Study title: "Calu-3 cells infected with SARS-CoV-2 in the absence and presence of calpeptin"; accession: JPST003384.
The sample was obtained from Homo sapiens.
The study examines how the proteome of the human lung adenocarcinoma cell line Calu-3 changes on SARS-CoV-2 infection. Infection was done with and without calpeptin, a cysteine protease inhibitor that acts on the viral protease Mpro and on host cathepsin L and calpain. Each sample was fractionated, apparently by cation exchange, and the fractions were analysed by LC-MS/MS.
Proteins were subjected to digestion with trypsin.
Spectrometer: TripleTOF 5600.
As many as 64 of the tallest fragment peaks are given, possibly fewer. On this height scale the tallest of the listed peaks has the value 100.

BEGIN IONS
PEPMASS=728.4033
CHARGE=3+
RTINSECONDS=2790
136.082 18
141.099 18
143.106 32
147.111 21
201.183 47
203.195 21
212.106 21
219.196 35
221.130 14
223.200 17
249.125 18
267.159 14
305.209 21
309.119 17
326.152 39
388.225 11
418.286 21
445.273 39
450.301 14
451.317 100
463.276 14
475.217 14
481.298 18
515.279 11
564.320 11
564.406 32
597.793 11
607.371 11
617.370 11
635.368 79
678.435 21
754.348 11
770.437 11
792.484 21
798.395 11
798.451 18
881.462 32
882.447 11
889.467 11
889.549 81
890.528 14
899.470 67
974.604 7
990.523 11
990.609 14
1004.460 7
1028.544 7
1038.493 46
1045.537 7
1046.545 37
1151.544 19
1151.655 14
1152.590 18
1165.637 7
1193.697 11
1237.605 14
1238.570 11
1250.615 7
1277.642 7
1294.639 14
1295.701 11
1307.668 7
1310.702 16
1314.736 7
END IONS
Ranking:
1. (itraq8)-TGTAYTFFTPNNIK(itraq8) (99%)
Chemical formula: C87[13C]14H155N23[15N]2O28
Calculated mass: 2182.1884 Da
Mass error: -0.1 ppm
Bond coverage: 11 of 13
Observed mass: 2182.188 Da
Order not shown by the fragments: Y5-T6, F8-T9
Fragment ions: 451.317 y1 | 889.549 y5 | 635.368 b4 | 899.470 b6 | 445.273 y5++ | 1046.545 b7 | 881.462 b6-H2O | 564.406 y2 | 678.435 y3 | 792.484 y4 | 305.209 intact tag | 249.125 internal TF | 1294.639 b9 | 221.130 internal TF-CO | 463.276 b2 | 564.320 b3 | 607.371 a4 | 889.467 y13++ | 1028.544 b7-H2O